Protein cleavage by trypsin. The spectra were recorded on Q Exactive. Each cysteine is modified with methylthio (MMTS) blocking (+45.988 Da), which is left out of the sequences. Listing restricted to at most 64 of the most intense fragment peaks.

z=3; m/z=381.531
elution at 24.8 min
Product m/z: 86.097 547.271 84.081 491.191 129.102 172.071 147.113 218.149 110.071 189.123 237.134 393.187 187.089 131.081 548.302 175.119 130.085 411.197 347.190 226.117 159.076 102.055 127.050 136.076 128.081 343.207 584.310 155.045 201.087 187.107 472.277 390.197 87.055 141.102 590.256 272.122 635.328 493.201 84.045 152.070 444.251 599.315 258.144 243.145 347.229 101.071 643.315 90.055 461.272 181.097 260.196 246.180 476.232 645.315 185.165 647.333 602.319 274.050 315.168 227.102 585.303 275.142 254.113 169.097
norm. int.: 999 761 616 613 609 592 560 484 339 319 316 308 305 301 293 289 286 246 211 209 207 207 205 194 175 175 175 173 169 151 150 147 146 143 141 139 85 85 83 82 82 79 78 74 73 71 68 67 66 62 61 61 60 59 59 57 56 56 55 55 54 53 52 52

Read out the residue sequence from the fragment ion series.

Precursor record: m/z 381.531 | charge 3+ | neutral mass 1141.571 Da.

From a start of water plus a proton (19.018), the y ions read from the C-terminal end:
y1 147.113: +128.095 = K
y2 260.196: +113.083 = L/I
y3 347.229: +87.033 = S
y4 461.272: +114.043 = N
y5 548.302: +87.030 = S
The whole peptide (MH+) lies 594.28 above the last y ion, matching an unresolved gap

b series, read from the N-terminus, beginning at a proton (1.007):
b2 237.134: +236.127 = a gap (could be H + V, in either order)
b4 411.197: +174.063 = perhaps S + S

From b 411.197, y 548.302 and the neutral mass: 184.09 = a gap (could be P + S, in either order)

That gives [236.127][174.063][184.09]SNSLK; these steps do not settle the rest. Mass does not tell L from I, so L stands for either.

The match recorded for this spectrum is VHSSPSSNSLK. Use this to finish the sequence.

Gap 236.127 -> VH (236.127)
Gap 174.063 -> SS (174.064)
Gap 184.09 -> PS (184.085)
Total: 1141.573 Da calculated, 1141.571 Da from the precursor.

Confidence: high, 99%
Fragment assignments: 86.097 = imm. L/I; 84.081 = imm. K-NH3; 129.102 = y1-H2O; 147.113 = y1; 110.071 = imm. H; 237.134 = b2; 393.187 = b4-H2O; 548.302 = y5; 130.085 = y1-NH3; 411.197 = b4; 87.055 = imm. N; 272.122 = int(SSP); 347.229 = y3; 461.272 = y4; 260.196 = y2; 315.168 = int(NSL); 254.113 = int(SSP-H2O)